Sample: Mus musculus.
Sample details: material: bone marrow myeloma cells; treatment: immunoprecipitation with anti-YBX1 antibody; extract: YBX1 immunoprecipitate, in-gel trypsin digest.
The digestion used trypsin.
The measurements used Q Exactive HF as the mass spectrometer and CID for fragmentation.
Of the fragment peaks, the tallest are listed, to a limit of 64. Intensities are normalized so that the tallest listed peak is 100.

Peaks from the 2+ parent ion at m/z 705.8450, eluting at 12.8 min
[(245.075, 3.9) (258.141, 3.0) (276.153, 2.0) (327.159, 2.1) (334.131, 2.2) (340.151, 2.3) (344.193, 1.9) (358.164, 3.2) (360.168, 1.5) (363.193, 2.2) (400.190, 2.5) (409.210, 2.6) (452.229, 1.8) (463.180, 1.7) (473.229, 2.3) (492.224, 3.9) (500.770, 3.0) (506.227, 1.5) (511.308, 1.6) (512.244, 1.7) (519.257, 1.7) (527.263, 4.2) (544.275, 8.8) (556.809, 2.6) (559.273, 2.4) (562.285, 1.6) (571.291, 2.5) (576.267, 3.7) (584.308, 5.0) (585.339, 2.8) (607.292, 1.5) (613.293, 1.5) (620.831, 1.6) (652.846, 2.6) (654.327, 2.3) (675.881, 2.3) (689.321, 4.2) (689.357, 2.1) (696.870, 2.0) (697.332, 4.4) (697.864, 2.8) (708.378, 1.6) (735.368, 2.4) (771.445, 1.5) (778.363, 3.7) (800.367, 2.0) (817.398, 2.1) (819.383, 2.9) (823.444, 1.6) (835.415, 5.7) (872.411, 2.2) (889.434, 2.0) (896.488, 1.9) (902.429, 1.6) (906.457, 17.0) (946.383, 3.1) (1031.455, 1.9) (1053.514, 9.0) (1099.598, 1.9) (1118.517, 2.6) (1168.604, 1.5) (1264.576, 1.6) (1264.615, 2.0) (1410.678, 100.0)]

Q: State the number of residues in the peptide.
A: It has 12 residues.

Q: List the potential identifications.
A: DEIFAQSKESEK
Match confidence: 95%

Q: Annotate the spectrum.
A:
245.075 → b2+
258.141 → y2-H2O+
276.153 → y2+
340.151 → b3-H2O+
344.193 → QSK internal
358.164 → b3+
363.193 → y3+
409.210 → y7-H2O++
492.224 → y4+
527.263 → y9++
559.273 → b10-H2O++
576.267 → b5+
689.357 → y6-H2O+
697.332 → precursor-NH3++
817.398 → y7-H2O+
835.415 → y7+
889.434 → y8-NH3+
902.429 → b8-NH3+
906.457 → y8+
1031.455 → b9-NH3+
1053.514 → y9+
1118.517 → b10-NH3+
1264.576 → b11+
1410.678 → precursor+

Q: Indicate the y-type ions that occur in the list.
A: y2, y3, y4, y7, y8 and y9.

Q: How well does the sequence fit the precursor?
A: The m/z should be 705.8410 in theory, so the error is +5.7 ppm.

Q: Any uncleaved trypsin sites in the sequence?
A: 1 altogether: after K8.

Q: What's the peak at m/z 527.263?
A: For m/z 527.263, the assignment is y9++: the last 9 residues (FAQSKESEK), charge 2+.